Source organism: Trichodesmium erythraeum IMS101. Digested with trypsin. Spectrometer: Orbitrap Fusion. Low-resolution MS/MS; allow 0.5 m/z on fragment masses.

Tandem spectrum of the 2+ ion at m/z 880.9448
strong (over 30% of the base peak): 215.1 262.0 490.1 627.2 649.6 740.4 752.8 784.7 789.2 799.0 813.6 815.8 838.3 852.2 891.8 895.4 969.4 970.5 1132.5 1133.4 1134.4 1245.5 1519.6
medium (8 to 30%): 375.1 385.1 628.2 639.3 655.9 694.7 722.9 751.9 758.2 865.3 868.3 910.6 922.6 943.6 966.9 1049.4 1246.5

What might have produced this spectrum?
LEDGTIYTQLHDISR
Reliability: 0.99

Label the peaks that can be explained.
ion	m/z
a2	215.1
y2	262.0
y3	375.1
y4	490.1
y5	627.2
y6	740.4
a8	865.3
y7	868.3
y8	969.4
y9	1132.5
y10	1245.5
y10 M+1	1246.5

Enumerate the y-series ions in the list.
y2, y3, y4, y5, y6, y7, y8, y9 and y10.

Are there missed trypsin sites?
Zero missed sites.